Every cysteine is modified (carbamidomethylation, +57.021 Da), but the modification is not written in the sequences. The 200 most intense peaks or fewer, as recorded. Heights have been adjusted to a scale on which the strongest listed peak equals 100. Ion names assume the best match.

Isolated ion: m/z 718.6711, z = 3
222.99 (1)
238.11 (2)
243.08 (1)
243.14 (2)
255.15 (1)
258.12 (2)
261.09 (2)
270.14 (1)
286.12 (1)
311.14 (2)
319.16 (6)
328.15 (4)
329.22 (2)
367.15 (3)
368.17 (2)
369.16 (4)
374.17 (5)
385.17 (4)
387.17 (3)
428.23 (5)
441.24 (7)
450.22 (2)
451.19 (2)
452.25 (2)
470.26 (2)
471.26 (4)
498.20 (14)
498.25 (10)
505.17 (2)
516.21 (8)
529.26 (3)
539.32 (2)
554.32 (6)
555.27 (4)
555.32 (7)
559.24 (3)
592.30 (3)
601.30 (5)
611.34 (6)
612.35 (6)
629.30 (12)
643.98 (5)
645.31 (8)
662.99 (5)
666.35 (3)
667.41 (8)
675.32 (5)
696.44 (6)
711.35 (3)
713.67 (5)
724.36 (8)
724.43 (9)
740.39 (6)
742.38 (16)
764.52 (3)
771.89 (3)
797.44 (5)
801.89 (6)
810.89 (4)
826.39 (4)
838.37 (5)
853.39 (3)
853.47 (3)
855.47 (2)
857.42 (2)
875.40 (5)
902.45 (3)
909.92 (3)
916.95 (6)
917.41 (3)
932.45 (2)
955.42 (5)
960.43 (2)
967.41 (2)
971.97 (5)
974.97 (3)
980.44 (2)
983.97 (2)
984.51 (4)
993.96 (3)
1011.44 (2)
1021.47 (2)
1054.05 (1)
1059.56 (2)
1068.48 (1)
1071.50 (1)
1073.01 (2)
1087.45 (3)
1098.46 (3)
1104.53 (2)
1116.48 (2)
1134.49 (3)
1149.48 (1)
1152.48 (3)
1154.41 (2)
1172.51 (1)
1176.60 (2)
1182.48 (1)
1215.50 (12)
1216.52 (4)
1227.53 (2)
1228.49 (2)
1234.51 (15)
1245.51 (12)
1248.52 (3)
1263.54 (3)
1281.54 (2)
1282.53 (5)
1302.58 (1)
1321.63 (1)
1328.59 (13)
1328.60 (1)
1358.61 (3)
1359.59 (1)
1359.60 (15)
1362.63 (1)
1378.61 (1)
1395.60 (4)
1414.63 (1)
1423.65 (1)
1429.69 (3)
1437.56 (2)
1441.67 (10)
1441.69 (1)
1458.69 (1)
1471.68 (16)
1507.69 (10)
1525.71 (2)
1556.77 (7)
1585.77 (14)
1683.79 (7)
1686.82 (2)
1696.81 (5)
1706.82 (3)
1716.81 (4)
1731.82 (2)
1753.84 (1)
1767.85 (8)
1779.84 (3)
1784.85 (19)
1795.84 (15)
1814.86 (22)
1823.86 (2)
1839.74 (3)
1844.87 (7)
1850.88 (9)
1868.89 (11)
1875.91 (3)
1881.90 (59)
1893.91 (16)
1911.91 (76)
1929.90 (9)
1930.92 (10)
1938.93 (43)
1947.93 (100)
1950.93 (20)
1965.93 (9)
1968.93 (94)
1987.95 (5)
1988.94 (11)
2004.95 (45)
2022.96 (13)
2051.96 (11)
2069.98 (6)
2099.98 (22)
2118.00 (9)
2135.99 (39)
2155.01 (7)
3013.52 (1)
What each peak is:
mz,ion
319.16,y_3
1525.71,y_11
1767.85,y_13
1868.89,y_14
1965.93,y_15
2022.96,y_16
387.17,b_4
516.21,b_5
629.30,b_6
742.38,b_7
855.47,b_8
984.51,b_9
1359.60,b_12
1021.47,y_7-H2O
1152.48,y_8-H2O
1281.54,y_9-H2O
1282.53,y_9-NH3
1395.60,y_10-NH3
1507.69,y_11-H2O
810.89,y_12-H2O^2+
875.40,y_13-H2O^2+
1850.88,y_14-H2O
1947.93,y_15-H2O
974.97,y_15-NH3^2+
2004.95,y_16-H2O
369.16,b_4-H2O
498.20,b_5-H2O
724.36,b_7-H2O
909.92,b_14-NH3^2+
601.30,a_6
328.15,int. PTE
385.17,int. GPTE
441.24,int. PTEL
505.17,int. EMED
554.32,int. PTELL
667.41,int. PTELLI
Best candidate: MGPTELLIEMEDWK(hex)GDK [55%]; MGPTELLIEMEDWKGDK(hex) [20%]
Precursor neutral mass: 2152.991 Da

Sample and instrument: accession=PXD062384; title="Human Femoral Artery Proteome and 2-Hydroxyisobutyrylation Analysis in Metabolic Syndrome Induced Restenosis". Sample species: Homo sapiens. The proteins underwent trypsin digestion. Measured on timsTOF Pro. Fragment m/z values are singly charged equivalents where a charge could be assigned, and as recorded otherwise.